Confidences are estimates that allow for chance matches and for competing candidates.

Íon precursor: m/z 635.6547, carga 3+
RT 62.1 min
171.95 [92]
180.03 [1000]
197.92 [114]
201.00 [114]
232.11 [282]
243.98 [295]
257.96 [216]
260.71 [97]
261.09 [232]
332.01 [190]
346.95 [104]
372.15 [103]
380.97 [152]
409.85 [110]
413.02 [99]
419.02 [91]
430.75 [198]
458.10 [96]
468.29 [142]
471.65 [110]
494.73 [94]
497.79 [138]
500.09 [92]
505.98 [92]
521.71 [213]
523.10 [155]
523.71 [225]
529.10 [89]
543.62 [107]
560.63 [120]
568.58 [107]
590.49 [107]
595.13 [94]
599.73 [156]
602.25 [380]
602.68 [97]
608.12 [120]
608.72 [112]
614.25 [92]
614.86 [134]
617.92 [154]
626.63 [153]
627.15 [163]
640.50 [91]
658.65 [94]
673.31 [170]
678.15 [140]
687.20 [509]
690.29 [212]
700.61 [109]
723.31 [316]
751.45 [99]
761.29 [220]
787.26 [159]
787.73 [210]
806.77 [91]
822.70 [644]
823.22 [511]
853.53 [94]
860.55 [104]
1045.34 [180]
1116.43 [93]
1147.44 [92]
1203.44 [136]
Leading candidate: LM[Oxidation]AEAGLSAGQVAGTGKDGR
Confidence: confident
PTMs: oxidation on M2; Mass error: +0.1 ppm; Explained intensity: 40%; Bond coverage: 11 of 19; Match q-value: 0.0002; Protein match: Dihydrolipoyllysine-residue succinyltransferase component of 2-oxoglutarate dehydrogenase complex (sucB, P52993); Protein's organism: Cupriavidus necator; Measured neutral mass: 1903.942 Da
Fragment annotation: {"y2": 232.11, "b2": 261.09, "b3": 332.01, "y3": 346.95, "y9++ or b9++": 430.75, "y10++": 494.73, "y11++ or b11++": 523.10, "y13++": 602.25, "y14++": 658.65, "y7-NH3": 673.31, "y15++ or b15++": 687.20, "y7": 690.29, "y16++": 723.31, "y8": 761.29, "y17++": 787.73, "y18++": 822.70, "y9 or b9": 860.55, "b11 or y11": 1045.34, "y12": 1116.43, "y13": 1203.44}

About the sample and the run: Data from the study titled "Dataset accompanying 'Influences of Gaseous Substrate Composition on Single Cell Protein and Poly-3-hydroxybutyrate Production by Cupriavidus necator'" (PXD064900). Taxonomy: Cupriavidus necator H16. The sample: strain: H16 (ATCC 17699); material: cell pellet; medium: defined minimal medium DSM 55 modified. Proteolysis: trypsin. Acquisition was done on Orbitrap Fusion Lumos. MS2 resolution: low (0.5 m/z tolerance).